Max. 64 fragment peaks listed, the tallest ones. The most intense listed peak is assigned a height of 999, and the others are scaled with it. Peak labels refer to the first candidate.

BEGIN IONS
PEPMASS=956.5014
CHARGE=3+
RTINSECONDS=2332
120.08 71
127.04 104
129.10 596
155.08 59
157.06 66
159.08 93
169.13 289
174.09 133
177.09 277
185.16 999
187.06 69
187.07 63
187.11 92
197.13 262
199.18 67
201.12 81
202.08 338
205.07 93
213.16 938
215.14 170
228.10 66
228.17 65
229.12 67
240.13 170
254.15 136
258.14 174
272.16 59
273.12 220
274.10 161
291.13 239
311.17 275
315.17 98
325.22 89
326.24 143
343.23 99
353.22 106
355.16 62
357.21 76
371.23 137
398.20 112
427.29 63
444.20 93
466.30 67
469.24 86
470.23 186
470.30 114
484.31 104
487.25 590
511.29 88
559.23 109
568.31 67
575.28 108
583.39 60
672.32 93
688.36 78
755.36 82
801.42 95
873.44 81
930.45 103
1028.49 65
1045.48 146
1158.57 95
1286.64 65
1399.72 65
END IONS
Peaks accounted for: internal GP at 155.08, y2-H2O at 159.08, internal PV-CO at 169.13, internal NS-CO at 174.09, y2 at 177.09, a2 at 185.16, internal GE at 187.07, internal PV at 197.13, internal SL at 201.12, internal NS at 202.08, b2 at 213.16, internal LT at 215.14, internal VK at 228.17, internal ID at 229.12, internal EK-H2O at 240.13, internal GPV at 254.15, internal EK at 258.14, internal LTG at 272.16, y3-H2O at 273.12, y3-NH3 at 274.10, y3 at 291.13, internal PVN at 311.17, internal EKG at 315.17, internal PVK at 325.22, b3 at 326.24, internal LTGV at 371.23, internal PVNS at 398.20, b4 at 427.29, b5-H2O at 466.30, y5-H2O at 469.24, y5-NH3 at 470.23, b5 at 484.31, y5 at 487.25, b6 at 583.39, y8 at 801.42, y9 at 930.45, y10 at 1045.48, y11 at 1158.57
Shortlist:
1. VILTGVGEGPVKTEESLIDEKGEPVNSA | 0.90
Mods: none
Molecular formula: C124H207N31O46
Error: +0.4 ppm
Explained intensity: 74%
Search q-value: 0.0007
Source protein: Diphosphomevalonate decarboxylase (AA0117_g5576, A0A177DG75)
Observed mass: 2866.482 Da

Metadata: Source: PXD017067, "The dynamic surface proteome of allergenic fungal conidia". The study profiles surface-exposed and secreted proteins of allergenic fungal conidia by trypsin shaving, comparing the Aspergillus fumigatus surface proteome across growth temperatures and germination stages, and extends the comparison to Alternaria alternata, Penicillium rubens and Cladosporium herbarum. Recorded for this sample: organism: Alternaria alternata; material: resting conidia. Peptides were generated by digestion with trypsin. The instrument in this experiment was Q Exactive.